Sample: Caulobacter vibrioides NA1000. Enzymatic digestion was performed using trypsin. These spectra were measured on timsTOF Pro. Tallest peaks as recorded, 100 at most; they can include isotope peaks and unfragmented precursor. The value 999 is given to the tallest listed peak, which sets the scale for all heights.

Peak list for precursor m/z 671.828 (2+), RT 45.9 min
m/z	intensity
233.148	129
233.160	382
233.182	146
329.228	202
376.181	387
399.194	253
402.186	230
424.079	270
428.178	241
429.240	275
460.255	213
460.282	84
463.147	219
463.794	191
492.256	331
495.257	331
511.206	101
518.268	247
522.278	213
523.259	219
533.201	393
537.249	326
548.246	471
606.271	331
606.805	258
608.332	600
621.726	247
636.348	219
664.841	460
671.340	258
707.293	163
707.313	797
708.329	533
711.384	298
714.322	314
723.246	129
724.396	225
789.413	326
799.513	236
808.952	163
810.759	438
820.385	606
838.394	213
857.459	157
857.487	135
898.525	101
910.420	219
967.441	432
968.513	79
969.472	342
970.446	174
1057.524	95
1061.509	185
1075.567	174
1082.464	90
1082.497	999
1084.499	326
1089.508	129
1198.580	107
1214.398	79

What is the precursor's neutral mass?
First m/z − 1.00728, then × 2: 1341.641 Da.

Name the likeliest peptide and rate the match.
FIDFITNMDAR, confident, 99%

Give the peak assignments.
[(376.181, "b3"), (402.186, "y7-NH3²⁺"), (523.259, "b4"), (606.271, "y5"), (636.348, "b5"), (707.313, "y6"), (820.385, "y7"), (1082.497, "y9")]

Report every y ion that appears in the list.
y5, y6, y7 and y9.

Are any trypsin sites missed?
Missed cleavages: none.

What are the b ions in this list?
b3, b4 and b5.